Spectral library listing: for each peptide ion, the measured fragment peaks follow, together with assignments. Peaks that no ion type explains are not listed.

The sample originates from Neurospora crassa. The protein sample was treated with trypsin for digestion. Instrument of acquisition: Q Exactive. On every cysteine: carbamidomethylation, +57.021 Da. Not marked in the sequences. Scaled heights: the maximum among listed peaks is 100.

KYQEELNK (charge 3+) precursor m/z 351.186
101.108 4 a1
102.056 25 imm(E)
129.103 100 y1-H2O
130.087 18 y1-NH3
136.076 36 imm(Y)
147.113 23 y1
244.129 5 y2-NH3
261.157 10 y2
274.156 2 b2-H2O
275.139 2 b4++
292.166 10 b2
374.242 4 y3
402.213 2 b3-H2O
403.202 2 b3-NH3
485.270 2 y4-H2O
Confidence: very strong

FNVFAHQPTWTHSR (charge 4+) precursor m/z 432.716
101.072 2 imm(Q)
110.072 21 imm(H)
120.081 100 imm(F)
158.093 2 y1-NH3
159.092 12 imm(W)
175.120 15 y1
191.119 6 int FA-CO
200.109 2 y3++
209.105 5 int AH
219.113 2 int FA
245.093 2 b2-NH3
262.152 4 y2
266.126 4 int HQ
337.163 2 int AHQ
356.172 3 int FAH
399.213 5 y3
484.231 2 int FAHQ
497.747 3 y8-H2O++
500.259 7 y4
686.338 5 y5
787.381 3 y6
884.439 11 y7
Confidence: very strong